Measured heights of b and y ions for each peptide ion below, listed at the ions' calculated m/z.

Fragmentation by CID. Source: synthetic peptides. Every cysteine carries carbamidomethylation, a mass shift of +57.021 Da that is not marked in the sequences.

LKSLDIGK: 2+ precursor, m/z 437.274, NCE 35
147.113	17 [y1]
204.134	34 [y2]
242.186	173 [b2]
279.168	1 [b5²⁺]
317.218	343 [y3]
329.218	19 [b3]
380.732	150 [y7²⁺]
432.245	13 [y4]
442.302	3 [b4]
545.329	61 [y5]
557.329	242 [b5]
632.361	999 [y6]
670.413	19 [b6]
727.435	18 [b7]
760.456	35 [y7]

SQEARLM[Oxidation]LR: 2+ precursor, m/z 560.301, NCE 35
175.119	153 [y1]
216.098	175 [b2]
286.643	14 [b5²⁺]
288.203	89 [y2]
343.185	13 [b6²⁺]
345.140	80 [b3]
352.715	19 [y5²⁺]
388.234	999 [y6²⁺]
416.178	44 [b4]
416.703	44 [b7²⁺]
435.238	68 [y3]
452.755	29 [y7²⁺]
473.245	31 [b8²⁺]
516.785	37 [y8²⁺]
548.323	208 [y4]
572.279	118 [b5]
685.363	78 [b6]
704.424	11 [y5]
775.461	13 [y6]
832.398	106 [b7]
904.503	9 [y7]
945.482	239 [b8]

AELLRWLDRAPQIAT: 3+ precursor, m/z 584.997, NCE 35
191.103	11 [y2]
201.087	10 [b2]
304.187	4 [y3]
314.171	3 [b3]
385.221	2 [b6²⁺]
427.255	13 [b4]
432.245	2 [y4]
436.235	1 [y8²⁺]
441.763	10 [b7²⁺]
492.777	5 [y9²⁺]
529.298	14 [y5]
577.327	8 [b9²⁺]
583.356	1 [b5]
600.335	4 [y6]
612.846	51 [b10²⁺]
661.372	11 [b11²⁺]
663.867	2 [y11²⁺]
720.410	9 [y12²⁺]
725.402	356 [b12²⁺]
756.436	1 [y7]
769.436	21 [b6]
776.952	37 [y13²⁺]
781.944	855 [b13²⁺]
817.462	999 [b14²⁺]
841.473	2 [y14²⁺]
871.463	4 [y8]
882.520	1 [b7]
984.547	1 [y9]
997.547	20 [b8]

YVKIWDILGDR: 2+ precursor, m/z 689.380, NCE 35
263.139	31 [b2]
287.171	3 [y5²⁺]
290.146	10 [y2]
347.167	68 [y3]
391.234	89 [b3]
437.725	1 [y7²⁺]
460.251	86 [y4]
494.267	2 [y8²⁺]
504.318	386 [b4]
516.300	1 [b8²⁺]
558.314	938 [y9²⁺]
573.336	367 [y5]
602.324	1 [b10²⁺]
607.848	47 [y10²⁺]
805.424	176 [b6]
874.442	999 [y7]
918.508	43 [b7]
987.526	573 [y8]
1031.592	70 [b8]
1088.614	14 [b9]
1115.621	160 [y9]
1203.641	66 [b10]
1214.689	1 [y10]

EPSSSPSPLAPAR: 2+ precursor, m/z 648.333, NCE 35
227.103	4 [b2]
246.156	4 [y2]
312.695	18 [y6²⁺]
314.135	3 [b3]
343.209	564 [y3]
356.211	7 [y7²⁺]
401.167	5 [b4]
404.737	48 [y8²⁺]
414.246	218 [y4]
448.253	41 [y9²⁺]
488.199	33 [b5]
491.769	7 [y10²⁺]
527.330	18 [y5]
535.285	40 [y11²⁺]
583.812	24 [y12²⁺]
585.251	3 [b6]
624.383	335 [y6]
672.284	6 [b7]
711.415	47 [y7]
769.336	1 [b8]
808.468	999 [y8]
882.420	9 [b9]
895.500	106 [y9]
953.457	29 [b10]
982.532	24 [y10]
1050.510	1 [b11]
1069.564	15 [y11]
1121.547	3 [b12]
1166.616	1 [y12]

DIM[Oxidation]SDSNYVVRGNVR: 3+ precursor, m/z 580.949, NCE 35
175.119	6 [y1]
194.619	1 [y3²⁺]
223.130	2 [y4²⁺]
229.118	62 [b2]
274.187	3 [y2]
301.180	11 [y5²⁺]
350.714	18 [y6²⁺]
376.154	132 [b3]
388.230	5 [y3]
400.248	40 [y7²⁺]
445.252	22 [y4]
463.186	19 [b4]
481.780	18 [y8²⁺]
538.802	42 [y9²⁺]
601.353	7 [y5]
639.831	178 [y11²⁺]
665.245	10 [b6]
677.309	7 [b12²⁺]
683.347	926 [y12²⁺]
700.421	7 [y6]
734.330	13 [b13²⁺]
756.865	999 [y13²⁺]
779.288	8 [b7]
783.865	8 [b14²⁺]
799.490	7 [y7]
813.407	4 [y14²⁺]
942.351	6 [b8]
962.553	2 [y8]
1041.419	2 [b9]
1140.488	2 [b10]
1512.722	1 [y13]

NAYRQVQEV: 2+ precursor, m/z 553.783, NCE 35
186.087	29 [b2]
247.129	76 [y2]
253.130	1 [b4²⁺]
317.159	1 [b5²⁺]
349.151	48 [b3]
366.693	8 [b6²⁺]
375.187	114 [y3]
430.722	103 [b7²⁺]
461.243	23 [y7²⁺]
474.256	30 [y4]
495.244	999 [b8²⁺]
496.762	26 [y8²⁺]
505.252	57 [b4]
602.314	29 [y5]
633.310	38 [b5]
732.379	288 [b6]
758.416	75 [y6]
860.437	395 [b7]
921.479	120 [y7]
989.480	27 [b8]
992.516	1 [y8]

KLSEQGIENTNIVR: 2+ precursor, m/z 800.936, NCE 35
242.186	29 [b2]
274.187	61 [y2]
329.218	27 [b3]
387.271	48 [y3]
423.227	25 [y7²⁺]
443.237	7 [b8²⁺]
458.261	94 [b4]
500.259	3 [b9²⁺]
501.314	101 [y4]
508.280	4 [y9²⁺]
572.309	40 [y10²⁺]
586.320	71 [b5]
602.362	152 [y5]
607.804	12 [b11²⁺]
643.341	41 [b6]
664.346	19 [b12²⁺]
680.347	17 [y12²⁺]
713.880	9 [b13²⁺]
716.405	458 [y6]
736.889	77 [y13²⁺]
756.425	203 [b7]
845.448	765 [y7]
885.468	133 [b8]
958.532	206 [y8]
999.511	66 [b9]
1015.553	999 [y9]
1100.558	36 [b10]
1143.612	484 [y10]
1214.601	38 [b11]
1272.654	177 [y11]
1327.685	62 [b12]
1359.686	592 [y12]
1426.754	121 [b13]
1472.770	166 [y13]

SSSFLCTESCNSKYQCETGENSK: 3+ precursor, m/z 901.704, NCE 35
262.103	8 [b3]
318.153	6 [y6²⁺]
348.188	80 [y3]
409.172	38 [b4]
462.690	7 [y8²⁺]
477.230	45 [y4]
522.256	144 [b5]
526.719	57 [y9²⁺]
534.252	121 [y5]
608.251	53 [y10²⁺]
635.299	184 [y6]
672.298	130 [y11²⁺]
682.286	141 [b6]
715.814	192 [y12²⁺]
744.808	34 [b13²⁺]
764.342	188 [y7]
772.836	123 [y13²⁺]
783.334	53 [b7]
826.340	125 [b14²⁺]
852.851	219 [y14²⁺]
890.369	375 [b15²⁺]
912.377	15 [b8]
924.373	361 [y8]
960.889	468 [y16²⁺]
970.385	40 [b16²⁺]
999.409	27 [b9]
1011.412	897 [y17²⁺]
1034.906	82 [b17²⁺]
1052.431	161 [y9]
1085.430	90 [b18²⁺]
1147.970	999 [y19²⁺]
1159.439	33 [b10]
1178.462	107 [b20²⁺]
1215.495	203 [y10]
1221.504	316 [y20²⁺]
1265.020	88 [y21²⁺]
1273.482	79 [b11]
1308.536	3 [y22²⁺]
1343.590	29 [y11]
1360.514	31 [b12]
1430.622	10 [y12]
1488.609	38 [b13]
1651.673	36 [b14]

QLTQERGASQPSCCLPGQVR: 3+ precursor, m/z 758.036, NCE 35
230.137	6 [y4²⁺]
242.150	14 [b2]
274.187	25 [y2]
278.664	29 [y5²⁺]
335.206	16 [y6²⁺]
343.198	27 [b3]
402.246	11 [y3]
407.214	2 [b7²⁺]
415.221	20 [y7²⁺]
459.267	46 [y4]
471.256	22 [b4]
486.249	45 [b9²⁺]
495.236	42 [y8²⁺]
550.278	71 [b10²⁺]
556.320	666 [y5]
587.279	999 [y10²⁺]
598.805	45 [b11²⁺]
600.299	30 [b5]
642.321	96 [b12²⁺]
651.308	90 [y11²⁺]
669.404	154 [y6]
694.824	251 [y12²⁺]
722.336	143 [b13²⁺]
730.343	105 [y13²⁺]
802.351	57 [b14²⁺]
813.421	21 [b7]
829.435	146 [y7]
836.904	44 [y15²⁺]
858.893	246 [b15²⁺]
884.458	61 [b8]
901.425	25 [y16²⁺]
907.420	20 [b16²⁺]
971.490	52 [b9]
989.466	86 [y8]
999.960	26 [b18²⁺]
1015.978	300 [y18²⁺]
1049.494	42 [b19²⁺]
1076.498	20 [y9]
1099.549	258 [b10]
1173.550	238 [y10]
1196.602	3 [b11]
1283.634	5 [b12]
1388.641	2 [y12]
1716.779	3 [b15]